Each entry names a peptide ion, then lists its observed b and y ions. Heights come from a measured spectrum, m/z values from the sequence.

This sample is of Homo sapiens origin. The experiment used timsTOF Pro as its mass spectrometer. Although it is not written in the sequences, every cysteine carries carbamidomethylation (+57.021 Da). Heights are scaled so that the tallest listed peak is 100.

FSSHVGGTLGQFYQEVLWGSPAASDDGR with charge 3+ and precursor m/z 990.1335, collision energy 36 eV
(788.353, 100) = y8|(869.415, 74) = b16++|(925.957, 82) = b17++|(932.407, 43) = y10|(1071.522, 46) = b11|(1118.486, 33) = y11|(1231.570, 37) = y12

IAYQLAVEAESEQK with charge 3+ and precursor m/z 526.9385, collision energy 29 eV
(346.167, 98) = y6++|(476.250, 100) = b4|(491.246, 77) = y4|(552.283, 72) = y10++|(620.289, 34) = y5|(660.372, 30) = b6|(691.326, 57) = y6|(820.368, 51) = y7

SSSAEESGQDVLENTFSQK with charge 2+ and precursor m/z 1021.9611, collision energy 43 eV
(262.103, 79) = b3|(362.203, 55) = y3|(509.272, 72) = y4|(591.226, 100) = b6|(610.320, 37) = y5|(678.258, 47) = b7|(724.362, 29) = y6|(735.279, 14) = b8|(853.405, 48) = y7|(863.338, 43) = b9
(966.489, 69) = y8|(978.365, 39) = b10|(1065.557, 14) = y9|(1077.433, 44) = b11|(1180.584, 14) = y10|(1365.664, 22) = y12|(1452.697, 15) = y13

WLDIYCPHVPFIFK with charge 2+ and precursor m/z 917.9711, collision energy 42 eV
(415.198, 100) = b3|(651.386, 64) = y5|(750.455, 27) = y6|(887.514, 34) = y7|(984.567, 26) = y8|(1085.487, 52) = b8|(1144.597, 53) = y9|(1184.556, 24) = b9|(1307.661, 34) = y10|(1428.677, 29) = b11

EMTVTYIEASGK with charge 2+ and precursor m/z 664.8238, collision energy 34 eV
(261.090, 100) = b2|(362.203, 53) = y4|(491.246, 26) = y5|(604.330, 43) = y6|(767.393, 37) = y7|(868.441, 95) = y8|(967.509, 35) = y9|(1068.557, 40) = y10

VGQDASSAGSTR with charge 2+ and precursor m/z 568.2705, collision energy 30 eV
(420.220, 42) = y4|(558.252, 46) = b6|(578.289, 50) = y6|(665.321, 84) = y7|(736.358, 87) = y8|(851.385, 45) = y9|(979.444, 38) = y10|(1036.465, 100) = y11

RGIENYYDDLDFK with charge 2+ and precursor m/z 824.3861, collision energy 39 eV
(294.181, 58) = y2|(409.208, 39) = y3|(522.292, 70) = y4|(637.319, 100) = y5|(733.363, 50) = b6|(896.426, 38) = b7|(915.409, 44) = y7|(1011.453, 92) = b8|(1126.480, 62) = b9|(1321.558, 22) = y10
(1354.591, 38) = b11

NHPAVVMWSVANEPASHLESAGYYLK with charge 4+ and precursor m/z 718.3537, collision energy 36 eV
(252.109, 51) = b2|(260.197, 60) = y2|(420.199, 13) = b4|(423.260, 43) = y3|(468.231, 54) = b8++|(511.747, 61) = b9++|(519.267, 65) = b5|(618.336, 100) = b6|(634.320, 61) = y11++|(643.345, 13) = y5
(714.382, 66) = y6|(718.343, 77) = b13++|(718.364, 45) = y13++|(749.376, 59) = b7|(801.414, 45) = y7|(802.388, 63) = b15++|(839.907, 45) = y15++|(845.904, 15) = b16++|(875.426, 89) = y16++|(924.960, 35) = y17++
(930.457, 38) = y8|(935.456, 45) = b8|(1022.488, 32) = b9|(1043.541, 58) = y9|(1121.556, 33) = b10|(1180.600, 33) = y10|(1267.632, 34) = y11|(1338.669, 32) = y12|(1435.722, 55) = y13|(1564.764, 46) = y14

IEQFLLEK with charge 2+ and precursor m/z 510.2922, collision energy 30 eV
(371.193, 56) = b3|(389.239, 45) = y3|(502.324, 73) = y4|(518.261, 68) = b4|(631.345, 57) = b5|(649.392, 61) = y5|(777.451, 100) = y6|(906.493, 71) = y7

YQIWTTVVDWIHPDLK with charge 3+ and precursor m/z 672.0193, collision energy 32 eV
(292.129, 91) = b2|(405.213, 49) = b3|(512.267, 15) = y8++|(609.336, 61) = y5|(692.340, 73) = b5|(712.383, 100) = y12++|(722.420, 73) = y6|(861.964, 85) = y14++|(1023.526, 61) = y8|(1122.594, 90) = y9